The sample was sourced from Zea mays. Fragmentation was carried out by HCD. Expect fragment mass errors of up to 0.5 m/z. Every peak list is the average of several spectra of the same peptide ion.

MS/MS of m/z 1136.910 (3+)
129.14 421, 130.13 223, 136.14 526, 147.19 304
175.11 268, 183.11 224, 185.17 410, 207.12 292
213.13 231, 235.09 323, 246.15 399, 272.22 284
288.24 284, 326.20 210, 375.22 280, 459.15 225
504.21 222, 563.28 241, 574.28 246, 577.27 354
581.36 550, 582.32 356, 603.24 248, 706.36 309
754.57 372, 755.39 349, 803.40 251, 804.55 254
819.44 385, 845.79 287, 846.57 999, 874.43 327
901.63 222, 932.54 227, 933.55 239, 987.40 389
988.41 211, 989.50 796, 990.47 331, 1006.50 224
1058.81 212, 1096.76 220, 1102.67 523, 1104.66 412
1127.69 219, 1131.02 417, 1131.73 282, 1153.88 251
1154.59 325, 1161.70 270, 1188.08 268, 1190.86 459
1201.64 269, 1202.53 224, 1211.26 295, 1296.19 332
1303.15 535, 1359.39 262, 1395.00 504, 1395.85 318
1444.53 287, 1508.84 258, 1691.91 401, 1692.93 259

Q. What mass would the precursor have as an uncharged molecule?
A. M = (m/z − 1.00728) × 3 = 3407.708 Da.

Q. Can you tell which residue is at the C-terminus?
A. K (lysine).

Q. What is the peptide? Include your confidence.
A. YAGTEVALNDHSHLVLKEDDVIGILETDDVK
Probability: 0.99

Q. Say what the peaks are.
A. 989.50 y9 | 1303.15 y23^2 | 136.14 imm(Y) | 1102.67 y10 | 1395.00 y25^2 | 129.14 y1-H2O | 1131.02 parent-H2O^3 | 1104.66 b20^2 | 246.15 y2 | 819.44 y7 | 577.27 y5 | 990.47 y9+i | 235.09 b2 | 706.36 y6 | 147.19 y1 | 207.12 a2 | 1444.53 y26^2 | 375.22 b4-H2O | 1201.64 y11 | 1188.08 y21^2 | 1359.39 y24^2 | 1508.84 y27^2 or b14 | 804.55 b15^2 | 1153.88 b21^2 | 603.24 b6-H2O | 574.28 b16^3 | 932.54 y8 | 459.15 y4-NH3 | 1202.53 y11+i | 1006.50 a10 or y27^3 | 901.63 y16^2 | 504.21 b5-H2O

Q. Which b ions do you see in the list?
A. b2, b15, b16, b20 and b21.

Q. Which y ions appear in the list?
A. y1, y2, y5, y6, y7, y8, y9, y10, y11, y16, y21, y23, y24, y25 and y26.

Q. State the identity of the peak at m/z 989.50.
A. That peak, m/z 989.50, is y9: the last 9 residues (GILETDDVK), charge 1+.